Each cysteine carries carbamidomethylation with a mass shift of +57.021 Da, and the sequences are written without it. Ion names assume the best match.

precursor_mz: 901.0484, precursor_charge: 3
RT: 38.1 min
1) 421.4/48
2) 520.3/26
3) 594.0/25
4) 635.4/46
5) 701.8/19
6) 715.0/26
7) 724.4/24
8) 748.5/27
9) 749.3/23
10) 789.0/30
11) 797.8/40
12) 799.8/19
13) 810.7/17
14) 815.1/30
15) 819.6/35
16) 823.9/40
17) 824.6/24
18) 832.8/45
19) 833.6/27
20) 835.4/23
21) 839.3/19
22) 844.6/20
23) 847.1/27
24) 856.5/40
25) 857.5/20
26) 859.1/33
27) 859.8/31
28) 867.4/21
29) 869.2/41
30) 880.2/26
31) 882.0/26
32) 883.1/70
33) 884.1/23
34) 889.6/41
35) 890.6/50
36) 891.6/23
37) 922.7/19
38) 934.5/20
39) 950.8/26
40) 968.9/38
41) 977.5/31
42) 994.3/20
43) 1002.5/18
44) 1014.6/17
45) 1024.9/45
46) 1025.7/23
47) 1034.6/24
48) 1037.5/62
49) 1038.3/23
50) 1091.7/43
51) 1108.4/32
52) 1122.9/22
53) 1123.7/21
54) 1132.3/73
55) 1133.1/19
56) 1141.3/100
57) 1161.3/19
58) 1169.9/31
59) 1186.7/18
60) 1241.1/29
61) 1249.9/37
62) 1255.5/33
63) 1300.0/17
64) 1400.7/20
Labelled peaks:
  1141.3 b22++
  1037.5 y10
  890.6 b17++
  421.4 y4
  635.4 y6
  832.8 b16++
  1091.7 y21++ or b21++
  1249.9 b24++
  1255.5 y12
  1108.4 y11
  1169.9 b23++
  977.5 b19++
  748.5 y7
  520.3 y5 or b5
  715.0 b14-H2O++
  594.0 b12++
  1038.3 y10 13C
  835.4 y8
  844.6 y16++
  701.8 y13++
  1014.6 b10
Sequences that fit:
1. SNCGTNHGSVGDIM[Oxidation]FADSSIDVGCGK - 0.99
Mods: oxidation on M14
Molecular formula: C107H169N33O43S3
Monoisotopic mass: 2700.1214 Da
Share of listed intensity explained: 38%
Backbone bonds with an ion: 13 of 25
Species: Verticillium longisporum
Observed mass: 2700.123 Da

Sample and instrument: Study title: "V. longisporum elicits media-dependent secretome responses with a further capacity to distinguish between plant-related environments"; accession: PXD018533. This sample is of Verticillium longisporum origin. Experimental condition: strain: Vl43; material: culture supernatant (exoproteome); medium: simulated xylem medium; time: 4 days in test medium after 4 days pre-culture. Cleaved with trypsin. Spectra were recorded on LTQ Orbitrap Velos using CID fragmentation. MS2 resolution: low (0.5 m/z tolerance).